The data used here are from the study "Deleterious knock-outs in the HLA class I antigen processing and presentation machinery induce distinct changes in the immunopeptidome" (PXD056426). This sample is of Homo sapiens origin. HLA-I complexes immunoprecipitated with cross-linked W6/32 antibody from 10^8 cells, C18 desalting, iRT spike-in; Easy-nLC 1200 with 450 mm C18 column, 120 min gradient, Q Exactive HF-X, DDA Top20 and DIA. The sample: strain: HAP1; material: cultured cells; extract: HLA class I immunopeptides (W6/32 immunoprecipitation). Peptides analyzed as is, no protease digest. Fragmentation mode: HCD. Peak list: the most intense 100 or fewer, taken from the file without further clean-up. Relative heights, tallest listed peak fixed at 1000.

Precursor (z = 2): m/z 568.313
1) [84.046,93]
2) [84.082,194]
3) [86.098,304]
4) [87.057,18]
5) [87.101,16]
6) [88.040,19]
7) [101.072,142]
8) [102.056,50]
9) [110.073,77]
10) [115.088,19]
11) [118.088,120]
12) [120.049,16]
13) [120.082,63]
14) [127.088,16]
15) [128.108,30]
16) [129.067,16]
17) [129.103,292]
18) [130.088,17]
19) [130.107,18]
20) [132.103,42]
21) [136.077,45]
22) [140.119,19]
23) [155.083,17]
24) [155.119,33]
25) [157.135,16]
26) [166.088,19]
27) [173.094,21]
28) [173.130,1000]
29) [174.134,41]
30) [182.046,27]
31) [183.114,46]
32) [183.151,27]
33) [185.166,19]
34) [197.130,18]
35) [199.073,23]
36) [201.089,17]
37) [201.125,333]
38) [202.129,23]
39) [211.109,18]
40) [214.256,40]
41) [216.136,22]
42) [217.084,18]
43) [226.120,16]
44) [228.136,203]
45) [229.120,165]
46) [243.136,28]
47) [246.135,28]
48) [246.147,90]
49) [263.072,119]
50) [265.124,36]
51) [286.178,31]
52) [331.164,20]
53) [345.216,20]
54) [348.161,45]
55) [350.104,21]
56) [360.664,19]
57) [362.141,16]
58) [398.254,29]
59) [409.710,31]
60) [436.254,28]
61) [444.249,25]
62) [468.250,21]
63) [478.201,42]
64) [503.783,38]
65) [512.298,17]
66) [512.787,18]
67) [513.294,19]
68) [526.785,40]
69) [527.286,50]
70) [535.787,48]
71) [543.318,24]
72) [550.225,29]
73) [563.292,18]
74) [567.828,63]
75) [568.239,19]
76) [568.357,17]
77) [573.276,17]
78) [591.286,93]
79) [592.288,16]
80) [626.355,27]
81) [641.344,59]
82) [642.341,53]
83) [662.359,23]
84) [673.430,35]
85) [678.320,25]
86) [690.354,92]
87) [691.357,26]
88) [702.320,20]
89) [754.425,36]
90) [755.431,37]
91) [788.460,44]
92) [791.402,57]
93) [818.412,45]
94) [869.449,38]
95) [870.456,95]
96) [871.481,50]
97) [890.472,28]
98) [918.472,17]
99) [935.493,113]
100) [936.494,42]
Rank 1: TVM(+15.99)DSKIVQV (0.99)
Monoisotopic mass: 1134.5955 Da; Matched intensity: 60%; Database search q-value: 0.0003
Peaks accounted for:
84.046	Imm-Q-NH3
84.082	Imm-K-NH3
86.098	Imm-L/I
87.101	Imm-L/I isotope
88.040	Imm-D
101.072	Imm-Q
118.088	y1+
173.130	a2+
174.134	a2+ isotope
183.114	b2-H2O+
201.125	b2+
202.129	b2+ isotope
216.136	int. SK
228.136	y2-H2O+
229.120	y2-NH3+
246.147	y2+
263.072	int. M(+15.99)D
331.164	int. DSK
345.216	y3+
348.161	b3+
350.104	int. M(+15.99)DS
362.141	int. VM(+15.99)D
436.254	y8-CH4SO++
444.249	int. DSKI
468.250	y8++
478.201	int. M(+15.99)DSK
550.225	b5+
673.430	y6+
678.320	b6+
788.460	y7+
791.402	b7+
890.472	b8+
918.472	y8-NH3+
935.493	y8+
936.494	y8+ isotope
Probable co-eluting peptide: RLQNELDM(+15.99)V (2+, m/z 567.29): y2+ 265.124, b3+ 398.254, b4+ 512.298, b5+ 641.344, b6+ 754.425, b7+ 869.449